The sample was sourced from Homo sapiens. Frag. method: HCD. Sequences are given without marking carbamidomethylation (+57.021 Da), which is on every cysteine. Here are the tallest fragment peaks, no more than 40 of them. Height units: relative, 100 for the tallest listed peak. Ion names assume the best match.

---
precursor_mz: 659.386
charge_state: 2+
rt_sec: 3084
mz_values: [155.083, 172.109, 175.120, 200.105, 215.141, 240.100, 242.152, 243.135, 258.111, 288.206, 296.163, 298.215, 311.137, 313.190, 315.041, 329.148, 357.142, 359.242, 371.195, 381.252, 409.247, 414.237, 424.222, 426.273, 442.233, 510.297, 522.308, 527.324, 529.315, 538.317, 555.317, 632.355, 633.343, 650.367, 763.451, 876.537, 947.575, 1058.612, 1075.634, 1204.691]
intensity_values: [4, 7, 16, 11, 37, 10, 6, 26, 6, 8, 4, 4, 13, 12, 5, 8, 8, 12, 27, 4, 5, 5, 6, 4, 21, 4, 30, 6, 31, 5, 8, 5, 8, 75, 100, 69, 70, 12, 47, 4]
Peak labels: 175.12: y1+ +R, 288.21: y2+ +L, 359.24: y3+ +A, 522.31: y4+ +Y, 650.37: y5+ +Q, 763.45: y6+ +I, 876.54: y7+ +L, 947.58: y8+ +A, 1075.63: y9+ +Q, 538.32: y9++, 243.14: b2+ +LE, 371.20: b3+ +Q, 442.23: b4+ +A, 555.32: b5+ +L, 633.34: y5-NH3+, 1058.61: y9-NH3+, 424.22: b4-H2O+, 215.14: a2+, 414.24: a4+, 527.32: a5+, 172.11: int. QA-CO, 200.11: int. QA, 240.10: int. EQ-H2O, 242.15: int. IQ, 258.11: int. EQ, 298.22: int. ALI, 311.14: int. EQA-H2O, 313.19: int. QAL, 329.15: int. EQA, 426.27: int. QALI
Possible peptides: {"LEQALIQYALR": "99%"}
Modified residues: none
Explained intensity: 90%
Bond coverage: 9 of 10
Measured neutral mass: 1316.757 Da